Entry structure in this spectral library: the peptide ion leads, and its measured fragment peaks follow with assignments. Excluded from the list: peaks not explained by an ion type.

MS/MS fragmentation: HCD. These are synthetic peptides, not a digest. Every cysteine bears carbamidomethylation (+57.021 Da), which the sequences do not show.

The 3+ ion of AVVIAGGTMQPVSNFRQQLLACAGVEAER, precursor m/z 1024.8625
1073.048  100% y19(2+)
1310.143  94% y24(2+)
1345.663  90% y25(2+)
270.180  67% b3
171.113  52% b2
1202.604  35% y21(2+)
1402.212  31% y26(2+)
175.119  29% y1
1281.639  27% y23(2+)
1137.072  20% y20(2+)
1128.564  19% y20-17(2+)
143.117  17% a2
1171.605  17% b22(2+)
1107.597  14% b12-17
375.197  13% y3
1253.110  13% y22(2+)
974.985  13% y17(2+)
1336.659  13% y25-18(2+)
962.440  13% y9
120.080  13% imm(F)
891.403  12% y8
383.263  12% b4
Confidence in the match: high, 99%

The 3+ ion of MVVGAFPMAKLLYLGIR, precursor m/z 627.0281
203.121  100% a2
1274.762  59% y11
120.081  40% imm(F)
637.890  35% y11(2+)
231.116  35% b2
217.134  33% int. FP-28
175.119  31% y1
847.539  31% y7
734.451  27% y6
1046.679  26% y9
975.639  25% y8
228.134  23% int. VGA
1177.710  18% y10
621.372  16% y5
245.127  14% int. FP
104.053  12% imm(M)
711.425  10% y12(2+)
300.138  9% int. PMA
136.076  9% imm(Y)
229.100  9% int. PM
288.206  9% y2
458.312  9% y4
Confidence in the match: high, 99%